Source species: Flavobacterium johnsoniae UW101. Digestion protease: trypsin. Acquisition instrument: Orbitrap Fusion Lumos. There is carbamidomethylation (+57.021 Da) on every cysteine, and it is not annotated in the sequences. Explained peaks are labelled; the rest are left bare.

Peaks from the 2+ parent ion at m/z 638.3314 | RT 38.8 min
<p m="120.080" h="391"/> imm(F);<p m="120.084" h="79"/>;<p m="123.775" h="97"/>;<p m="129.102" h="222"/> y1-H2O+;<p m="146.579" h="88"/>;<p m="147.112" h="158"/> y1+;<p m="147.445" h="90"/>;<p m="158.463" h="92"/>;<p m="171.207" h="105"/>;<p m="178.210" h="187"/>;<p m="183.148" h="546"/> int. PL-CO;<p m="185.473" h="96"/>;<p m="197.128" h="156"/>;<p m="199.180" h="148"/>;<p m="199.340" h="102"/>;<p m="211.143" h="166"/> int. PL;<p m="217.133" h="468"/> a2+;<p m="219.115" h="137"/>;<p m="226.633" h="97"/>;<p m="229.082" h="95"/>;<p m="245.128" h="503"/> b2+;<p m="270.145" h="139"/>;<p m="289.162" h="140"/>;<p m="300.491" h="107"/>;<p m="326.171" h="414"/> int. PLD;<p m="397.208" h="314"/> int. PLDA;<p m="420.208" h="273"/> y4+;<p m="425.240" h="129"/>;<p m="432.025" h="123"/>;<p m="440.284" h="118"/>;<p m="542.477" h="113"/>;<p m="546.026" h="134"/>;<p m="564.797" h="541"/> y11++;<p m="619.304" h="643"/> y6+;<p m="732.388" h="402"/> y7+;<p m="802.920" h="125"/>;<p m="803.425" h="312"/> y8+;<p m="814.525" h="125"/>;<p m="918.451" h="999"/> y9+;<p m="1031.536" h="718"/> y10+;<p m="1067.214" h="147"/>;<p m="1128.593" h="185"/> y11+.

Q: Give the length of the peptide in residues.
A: The peptide is 12 residues long.

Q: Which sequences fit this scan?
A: FPLDAIAQGTDK - 99%

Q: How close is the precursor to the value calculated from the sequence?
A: By calculation the m/z is 638.3326, which means an error of -1.9 ppm.

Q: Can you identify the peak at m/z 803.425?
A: That peak, m/z 803.425, is y8+: the last 8 residues (AIAQGTDK), charge 1+.